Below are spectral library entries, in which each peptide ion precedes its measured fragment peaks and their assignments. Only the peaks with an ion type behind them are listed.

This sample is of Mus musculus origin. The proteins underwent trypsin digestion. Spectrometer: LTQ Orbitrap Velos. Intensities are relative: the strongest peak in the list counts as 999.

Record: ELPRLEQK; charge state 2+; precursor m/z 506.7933
102.055(62) a1
129.102(284) y1-H2O
130.086(133) y1-NH3
147.113(211) y1
215.139(987) a2
225.124(67) b2-H2O
240.135(62) b4-NH3++
243.135(95) b2
257.161(136) y2-H2O
258.145(195) y2-NH3
275.172(89) y2
377.217(104) y6-NH3++
385.730(338) y6++
496.289(167) b4
497.789(225) prec-H2O++
609.373(66) b5
624.347(105) internal PRLEQ
710.420(128) a6
720.406(201) b6-H2O
738.416(350) b6
752.445(93) y6-H2O
753.427(292) y6-NH3
770.453(999) y6
848.463(65) b7-H2O
866.474(180) b7
How sure: 0.99

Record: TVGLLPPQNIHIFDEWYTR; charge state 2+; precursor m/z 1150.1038
110.071(45) imm(H)
136.076(91) imm(Y)
173.128(67) a2
175.119(61) y1
201.124(97) b2
258.145(296) b3
323.173(38) internal PPQ
343.234(190) a4
353.219(59) b4-H2O
371.230(202) b4
437.213(51) internal PPQN
466.302(78) b5-H2O
550.299(64) internal PPQNI
625.312(67) y4
687.357(55) internal PPQNIH
754.354(179) y5
859.917(152) y13++
899.939(56) y14-NH3++
908.446(999) y14++
1016.445(108) y7
1129.536(82) y8
1266.584(159) y9
1379.671(43) y10
1718.832(88) y13
1815.882(273) y14
How sure: 0.99